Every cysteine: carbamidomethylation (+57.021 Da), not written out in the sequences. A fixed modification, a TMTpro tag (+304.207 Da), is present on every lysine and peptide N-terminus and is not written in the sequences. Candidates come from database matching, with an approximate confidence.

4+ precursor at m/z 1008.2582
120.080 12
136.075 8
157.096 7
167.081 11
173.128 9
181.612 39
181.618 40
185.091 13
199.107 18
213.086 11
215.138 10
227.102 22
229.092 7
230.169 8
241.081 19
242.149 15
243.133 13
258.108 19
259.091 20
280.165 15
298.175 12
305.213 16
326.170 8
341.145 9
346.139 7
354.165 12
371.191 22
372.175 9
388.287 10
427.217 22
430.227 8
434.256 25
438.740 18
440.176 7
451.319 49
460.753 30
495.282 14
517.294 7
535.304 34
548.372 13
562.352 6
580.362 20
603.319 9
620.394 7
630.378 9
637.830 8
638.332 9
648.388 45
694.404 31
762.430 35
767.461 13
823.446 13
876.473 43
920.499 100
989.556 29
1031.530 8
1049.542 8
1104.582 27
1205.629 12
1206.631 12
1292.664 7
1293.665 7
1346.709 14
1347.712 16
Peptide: ETINNLDTSSSDFTILQEIEEPSLEPENEK
Reliability: near certain
Monoisotopic mass: 4029.0087 Da
Precursor mass error: -1.2 ppm
Matched intensity: 79%
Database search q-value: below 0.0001
From protein: Scaffold attachment factor B1 (SAFB, Q15424)
Protein positions: 187-216
Residues whose order the peaks leave open: S10-E21, P22-L24
Fragment annotation: 120.080: imm(F), 157.096: int PS-CO, 167.081: int PS-H2O, 185.091: int PS, 199.107: int EP-CO, 215.138: int TI, 227.102: int EP, 229.092: int NN, 241.081: int EE-H2O, 242.149: int LQ, 243.133: int EI, 258.108: int QE, 259.091: int EE, 280.165: int PSL-H2O, 298.175: int PSL, 305.213: whole tag, 341.145: int PEN, 354.165: int EIE-H2O, 371.191: int LQE, 372.175: int EIE, 427.217: int EPSL, 434.256: b1, 451.319: y1, 460.753: y5++, 517.294: b2-H2O, 535.304: b2, 562.352: y2-H2O, 580.362: y2, 620.394: a3, 630.378: b3-H2O, 648.388: b3, 694.404: y3, 762.430: b4, 823.446: y4, 876.473: b5, 920.499: y5, 989.556: b6, 1031.530: y6-H2O, 1049.542: y6, 1104.582: b7, 1205.629: b8, 1206.631: b8 M+1, 1292.664: b9, 1293.665: b9 M+1, 1346.709: y9, 1347.712: y9 M+1

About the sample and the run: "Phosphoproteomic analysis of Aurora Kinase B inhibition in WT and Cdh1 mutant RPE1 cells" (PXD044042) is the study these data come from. The sample was taken from Homo sapiens. Urea lysis, reduction/alkylation, LysC/trypsin digestion, TMT16 labelling, pooling, Fe-NTA phosphopeptide enrichment, StageTip desalting; hrMS2 on Orbitrap Eclipse (flow-through fractionated by basic reverse phase for RTS-SPS-MS3). The sample: strain: RPE1; material: cells; tmt mix: wild type and Cdh1 mutant, barasertib and untreated. Cleavage enzyme: trypsin. The instrument was Orbitrap Eclipse, and the fragmentation method was HCD.